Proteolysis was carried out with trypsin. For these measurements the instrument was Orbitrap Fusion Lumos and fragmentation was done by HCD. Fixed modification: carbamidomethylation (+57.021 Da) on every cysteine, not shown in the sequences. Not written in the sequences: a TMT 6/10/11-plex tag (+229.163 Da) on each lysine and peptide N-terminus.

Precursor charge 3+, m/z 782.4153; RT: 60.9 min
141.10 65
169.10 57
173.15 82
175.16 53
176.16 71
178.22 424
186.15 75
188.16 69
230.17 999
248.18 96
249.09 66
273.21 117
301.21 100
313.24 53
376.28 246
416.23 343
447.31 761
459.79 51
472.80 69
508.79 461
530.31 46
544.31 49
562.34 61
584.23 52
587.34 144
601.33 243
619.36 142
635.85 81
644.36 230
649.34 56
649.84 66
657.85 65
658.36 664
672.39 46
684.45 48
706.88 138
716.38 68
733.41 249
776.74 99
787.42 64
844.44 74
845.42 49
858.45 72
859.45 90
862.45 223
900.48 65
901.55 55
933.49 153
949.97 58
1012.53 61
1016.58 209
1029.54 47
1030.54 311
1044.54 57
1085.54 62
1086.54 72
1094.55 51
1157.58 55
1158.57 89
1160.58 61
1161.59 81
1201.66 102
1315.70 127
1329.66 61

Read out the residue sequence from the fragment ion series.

The precursor at m/z 782.4153 with charge 3+ has a neutral mass of 2344.224 Da.

From a start of water plus a proton (19.018), the y ions read from the C-terminal end:
y1 376.28: +357.26 = K(+229.16)
y2 447.31: +71.03 = A
y3 562.34: +115.03 = D
y4 619.36: +57.02 = G
y5 733.41: +114.05 = N
y6 862.45: +129.04 = E
y7 933.49: +71.04 = A
y8 1030.54: +97.05 = P
y? 1329.66: +299.12 = a gap, not read here
Going from the last y ion to the whole peptide (MH+): 1015.57 = a gap, not read here

b series | from N-terminus | start H+ (1.007):
b1 301.21: +300.20 = A with the terminal +229.16
b2 416.23: +115.02 = D
b? 901.55: +485.32 = a gap consistent with K(+229.16) + Q
b? 1016.58: +115.03 = D
b? 1201.66: +185.08 = a gap consistent with A + N, or G + Q
b? 1315.70: +114.04 = N

That gives AD[gap 485.32]D[gap 185.08]NPAENGDAK; these steps do not settle the rest.

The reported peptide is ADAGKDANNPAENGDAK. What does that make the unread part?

485.32: AGK[+229.1629], 485.316 by calculation
185.08: AN, 185.080 by calculation
The whole peptide comes to 2344.223 Da, against 2344.224 measured.

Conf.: 99%
Assignments: 376.28 [y1 +K]; 447.31 [y2 +A]; 562.34 [y3 +D]; 619.36 [y4 +G]; 733.41 [y5 +N]; 862.45 [y6 +E]; 933.49 [y7 +A]; 1030.54 [y8 +P]; 1329.66 [y11 +ANN]; 301.21 [b1 +A]; 416.23 [b2 +D]; 901.55 [b5 +AGK]; 1016.58 [b6 +D]; 508.79 [b6^2+]; 544.31 [b7^2+ +A]; 1201.66 [b8 +N]; 601.33 [b8^2+]; 1315.70 [b9 +N]; 658.36 [b9^2+]; 706.88 [b10^2+ +P]; 949.97 [b15^2+]; 716.38 [y5-17]; 844.44 [y6-18]; 845.42 [y6-17]; 1012.53 [y8-18]; 649.34 [b9-18^2+]; 649.84 [b9-17^2+]; 273.21 [a1]; 776.74 [prec-17^3+]; 141.10 [int. PA-28]; 169.10 [int. PA]; 530.31 [int. GKD]; 584.23 [int. PAENGD]; 230.17 [cleaved tag]